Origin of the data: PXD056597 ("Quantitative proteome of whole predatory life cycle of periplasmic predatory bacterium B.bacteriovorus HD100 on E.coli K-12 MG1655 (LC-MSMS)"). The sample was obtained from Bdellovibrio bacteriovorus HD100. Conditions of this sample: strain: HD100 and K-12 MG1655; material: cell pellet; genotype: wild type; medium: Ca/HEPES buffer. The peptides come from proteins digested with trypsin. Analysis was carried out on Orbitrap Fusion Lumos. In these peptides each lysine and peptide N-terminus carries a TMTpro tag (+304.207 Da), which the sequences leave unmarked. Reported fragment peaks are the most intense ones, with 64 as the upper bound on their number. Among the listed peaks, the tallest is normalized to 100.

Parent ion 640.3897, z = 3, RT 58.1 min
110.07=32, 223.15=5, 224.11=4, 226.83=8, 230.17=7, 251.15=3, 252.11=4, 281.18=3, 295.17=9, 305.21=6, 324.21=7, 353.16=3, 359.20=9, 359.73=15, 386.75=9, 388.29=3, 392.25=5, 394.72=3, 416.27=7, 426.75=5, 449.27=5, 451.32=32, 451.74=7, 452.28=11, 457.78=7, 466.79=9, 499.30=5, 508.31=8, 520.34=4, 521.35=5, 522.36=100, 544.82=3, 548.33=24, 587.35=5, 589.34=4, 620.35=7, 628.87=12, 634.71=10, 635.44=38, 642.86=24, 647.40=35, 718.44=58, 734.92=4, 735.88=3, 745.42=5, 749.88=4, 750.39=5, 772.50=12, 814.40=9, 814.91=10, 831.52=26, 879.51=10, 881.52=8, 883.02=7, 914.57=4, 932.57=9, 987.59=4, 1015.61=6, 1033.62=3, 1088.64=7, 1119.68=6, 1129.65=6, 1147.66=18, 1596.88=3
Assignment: SGVVAITTNHIAK
Est. probability: 99%
Competing matches: n/a
Mods: only the fixed ones | Chemical formula: C73[13C]14H149N19[15N]4O24 | Calculated monoisotopic mass: 1918.1497 Da | Precursor mass error: -1.3 ppm | Matched intensity: 69% | Cleavages seen: 12 of 12 | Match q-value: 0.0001 | Source protein: Transcriptional reguator, TetR family (Bd3521, Q6MHM0) | Location: 18-30 | Species: Bdellovibrio bacteriovorus | Order not fixed by the main ion series: none
Fragment assignments: H immonium at 110.07 | internal HI-CO at 223.15 | internal NH-CO at 224.11 | internal HI at 251.15 | internal NH at 252.11 | tag ion at 305.21 | internal TNH at 353.16 | y4 2+ at 386.75 | b1 at 392.25 | b2 at 449.27 | y1 at 451.32 | a3 at 520.34 | y2 at 522.36 | y7 2+ at 544.82 | b3 at 548.33 | p-NH3 3+ at 634.71 | y3 at 635.44 | b10 2+ at 642.86 | b4 at 647.40 | b5 at 718.44 | b12 2+ at 734.92 | y4 at 772.50 | b6 at 831.52 | b7-H2O at 914.57 | b7 at 932.57 | y6 at 987.59 | b8-H2O at 1015.61 | b8 at 1033.62 | y7 at 1088.64 | b9-H2O at 1129.65 | b9 at 1147.66